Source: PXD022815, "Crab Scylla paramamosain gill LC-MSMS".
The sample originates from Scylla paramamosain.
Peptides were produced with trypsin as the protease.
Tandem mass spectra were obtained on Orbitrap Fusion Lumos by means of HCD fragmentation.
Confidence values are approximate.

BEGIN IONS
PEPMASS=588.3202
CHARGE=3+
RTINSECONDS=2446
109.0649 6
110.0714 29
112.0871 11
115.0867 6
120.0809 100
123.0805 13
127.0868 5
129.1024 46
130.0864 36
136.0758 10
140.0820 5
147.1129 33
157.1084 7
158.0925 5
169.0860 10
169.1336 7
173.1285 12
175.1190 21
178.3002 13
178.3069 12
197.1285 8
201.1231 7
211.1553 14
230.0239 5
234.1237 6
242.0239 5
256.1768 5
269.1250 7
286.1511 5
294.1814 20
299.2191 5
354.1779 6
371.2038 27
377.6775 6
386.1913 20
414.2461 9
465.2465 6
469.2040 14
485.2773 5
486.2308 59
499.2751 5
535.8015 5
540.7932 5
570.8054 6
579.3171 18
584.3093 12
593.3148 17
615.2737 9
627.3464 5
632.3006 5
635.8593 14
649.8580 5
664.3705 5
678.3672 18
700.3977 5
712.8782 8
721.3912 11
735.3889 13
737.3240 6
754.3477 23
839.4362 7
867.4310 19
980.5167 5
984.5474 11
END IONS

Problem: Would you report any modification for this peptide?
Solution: Modifications to report: none.

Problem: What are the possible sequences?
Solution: RVDDERIITSLGNFK (confidence 99%)

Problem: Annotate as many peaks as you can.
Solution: y1 at 147.1129; y2 at 294.1814; y4 at 465.2465; b2 at 256.1768; b3 at 371.2038; b4 at 486.2308; b5 at 615.2737; b6++ at 386.1913; b8++ at 499.2751; b10++ at 593.3148; b11++ at 649.8580; b12++ at 678.3672; b13++ at 735.3889; y1-H2O at 129.1024; y1-NH3 at 130.0864; b2-NH3++ at 120.0809; b3-NH3 at 354.1779; b4-NH3 at 469.2040; b6-NH3 at 754.3477; b6-NH3++ at 377.6775; b7-NH3 at 867.4310; b8-NH3 at 980.5167; b9-H2O++ at 540.7932; b10-H2O++ at 584.3093; int SL-CO at 173.1285; int SL at 201.1231; int ER at 286.1511; Imm-R-NH3 at 112.0871

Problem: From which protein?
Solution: Tyrosinase copper-binding domain-containing protein (O3P69_015327, A0AAW0T3R8), residues 650 to 664.

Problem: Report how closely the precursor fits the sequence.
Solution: Expected m/z 588.3197; deviation +0.8 ppm.

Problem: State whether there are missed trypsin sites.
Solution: Yes; the enzyme missed 2, after R1 and R6.

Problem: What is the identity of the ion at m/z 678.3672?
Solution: m/z 678.3672 is labelled b12++, which refers to the first 12 residues (RVDDERIITSLG), charge 2+.